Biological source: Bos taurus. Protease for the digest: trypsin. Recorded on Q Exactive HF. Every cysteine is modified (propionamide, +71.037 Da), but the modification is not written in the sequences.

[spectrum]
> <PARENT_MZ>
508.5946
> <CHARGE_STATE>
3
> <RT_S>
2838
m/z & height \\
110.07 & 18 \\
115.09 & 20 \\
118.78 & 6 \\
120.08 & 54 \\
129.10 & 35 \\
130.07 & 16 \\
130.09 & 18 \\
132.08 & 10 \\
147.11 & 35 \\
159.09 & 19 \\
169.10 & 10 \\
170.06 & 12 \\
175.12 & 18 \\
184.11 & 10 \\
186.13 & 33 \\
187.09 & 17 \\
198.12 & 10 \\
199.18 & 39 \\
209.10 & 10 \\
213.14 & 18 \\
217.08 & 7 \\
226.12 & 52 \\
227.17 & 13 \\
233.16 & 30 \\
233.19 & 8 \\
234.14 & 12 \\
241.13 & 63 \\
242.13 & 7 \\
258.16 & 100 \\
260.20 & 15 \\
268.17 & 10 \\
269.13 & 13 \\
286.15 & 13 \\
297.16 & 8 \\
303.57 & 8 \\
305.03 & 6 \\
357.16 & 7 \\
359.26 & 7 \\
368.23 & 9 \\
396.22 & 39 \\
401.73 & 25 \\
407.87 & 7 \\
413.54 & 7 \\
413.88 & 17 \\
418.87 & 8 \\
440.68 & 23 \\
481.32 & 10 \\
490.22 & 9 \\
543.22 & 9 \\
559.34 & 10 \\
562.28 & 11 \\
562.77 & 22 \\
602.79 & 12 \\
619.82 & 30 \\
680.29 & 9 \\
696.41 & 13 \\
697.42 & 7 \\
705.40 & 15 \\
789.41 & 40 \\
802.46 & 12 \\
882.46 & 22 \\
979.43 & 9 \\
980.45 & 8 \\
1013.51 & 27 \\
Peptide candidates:
1. WVPQMADHAEVLK	99%
PTMs: none; Chemical formula: C69H106N18O19S; Share of listed intensity explained: 34%; Bonds covered: 8 of 12; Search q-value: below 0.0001; Protein match: Hydroxymethylglutaryl-CoA lyase, mitochondrial (HMGCL, Q29448); Location: 81-93; Protein's organism: Bos taurus; Residues whose order the peaks leave open: W1-V2, P3-Q4, A6-D7, A9-E10
Fragment assignments:
m/z 147.11: y1
m/z 260.20: y2
m/z 359.26: y3
m/z 559.34: y5
m/z 696.41: y6
m/z 882.46: y8
m/z 1013.51: y9
m/z 619.82: y11++
m/z 413.54: y11+++
m/z 286.15: b2
m/z 129.10: y1-H2O
m/z 130.09: y1-NH3
m/z 562.28: y10-H2O++
m/z 562.77: y10-NH3++
m/z 258.16: a2
m/z 110.07: imm. H
m/z 159.09: imm. W